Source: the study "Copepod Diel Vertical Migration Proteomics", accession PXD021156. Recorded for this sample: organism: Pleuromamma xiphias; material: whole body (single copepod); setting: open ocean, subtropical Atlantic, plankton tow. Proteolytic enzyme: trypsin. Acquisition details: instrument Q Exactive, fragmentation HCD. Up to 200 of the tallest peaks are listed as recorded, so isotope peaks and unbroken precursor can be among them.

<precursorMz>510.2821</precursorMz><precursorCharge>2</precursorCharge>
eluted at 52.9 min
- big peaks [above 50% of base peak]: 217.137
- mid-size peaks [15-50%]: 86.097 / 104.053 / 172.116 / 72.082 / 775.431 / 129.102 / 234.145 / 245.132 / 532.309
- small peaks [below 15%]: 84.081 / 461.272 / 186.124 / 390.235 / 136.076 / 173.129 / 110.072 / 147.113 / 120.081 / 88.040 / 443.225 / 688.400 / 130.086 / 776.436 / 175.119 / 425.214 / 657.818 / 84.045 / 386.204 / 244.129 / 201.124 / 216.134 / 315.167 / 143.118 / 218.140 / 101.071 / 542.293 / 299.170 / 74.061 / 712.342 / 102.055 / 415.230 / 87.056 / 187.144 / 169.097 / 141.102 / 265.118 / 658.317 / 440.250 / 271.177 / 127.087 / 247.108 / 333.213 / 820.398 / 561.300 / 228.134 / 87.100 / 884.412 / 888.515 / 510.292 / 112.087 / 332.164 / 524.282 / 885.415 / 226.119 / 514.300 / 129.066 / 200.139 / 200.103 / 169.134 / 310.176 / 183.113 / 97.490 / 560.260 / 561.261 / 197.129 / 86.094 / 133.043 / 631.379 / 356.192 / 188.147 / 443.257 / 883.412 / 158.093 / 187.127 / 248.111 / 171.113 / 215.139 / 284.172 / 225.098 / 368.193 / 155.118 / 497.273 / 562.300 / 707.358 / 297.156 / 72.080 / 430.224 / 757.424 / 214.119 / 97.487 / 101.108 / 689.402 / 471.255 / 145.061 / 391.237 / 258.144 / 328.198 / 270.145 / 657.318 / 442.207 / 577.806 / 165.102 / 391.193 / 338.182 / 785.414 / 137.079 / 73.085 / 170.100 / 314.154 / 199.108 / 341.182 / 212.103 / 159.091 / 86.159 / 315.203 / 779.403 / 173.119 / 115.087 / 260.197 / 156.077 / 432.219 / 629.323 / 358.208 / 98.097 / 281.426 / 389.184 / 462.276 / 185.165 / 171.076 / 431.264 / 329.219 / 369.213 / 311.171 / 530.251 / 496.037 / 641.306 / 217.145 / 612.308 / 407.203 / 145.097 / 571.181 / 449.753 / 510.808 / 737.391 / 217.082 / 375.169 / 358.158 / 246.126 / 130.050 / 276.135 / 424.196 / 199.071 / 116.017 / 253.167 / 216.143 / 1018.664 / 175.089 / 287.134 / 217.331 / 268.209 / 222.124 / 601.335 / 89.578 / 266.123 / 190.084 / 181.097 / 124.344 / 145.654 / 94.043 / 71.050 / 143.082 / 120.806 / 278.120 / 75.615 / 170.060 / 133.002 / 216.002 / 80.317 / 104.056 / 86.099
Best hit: MLSGVAAGVSK, 99%
Mods: none
Cleavages seen: 10 of 10
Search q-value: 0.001
Stretches of unproven order: none
Peak labels:
- Imm-V, 72.082
- Imm-V M+1, 73.085
- Imm-K-NH3, 84.081
- Imm-L/I, 86.097
- internal AG-CO, 101.071
- Imm-K, 101.108
- Imm-M, 104.053
- internal AA-CO, 115.087
- internal AG, 129.066
- y1-H2O, 129.102
- y1-NH3, 130.086
- internal AA, 143.082
- internal VA-CO, 143.118
- internal SG, 145.061
- y1, 147.113
- internal VA, 171.113
- internal LS-CO, 173.129
- internal LS-H2O, 183.113
- internal AAG, 200.103
- internal LS, 201.124
- y2-H2O, 216.134
- a2, 217.137
- a2 M+1, 218.140
- internal SGV-H2O, 226.119
- internal GVA, 228.134
- y2, 234.145
- internal SGV, 244.129
- b2, 245.132
- y6-NH3++, 258.144
- internal GVAA, 299.170
- b3-H2O, 314.154
- internal SGVA, 315.167
- y3-H2O, 315.203
- b3, 332.164
- y3, 333.213
- b4, 389.184
- y4, 390.235
- y4 M+1, 391.237
- y5-H2O, 443.257
- y5, 461.272
- y5 M+1, 462.276
- y6-H2O, 514.300
- y6, 532.309
- y7, 631.379
- y8, 688.400
- y8 M+1, 689.402
- y9-H2O, 757.424
- y9, 775.431
- y9 M+1, 776.436
- y10, 888.515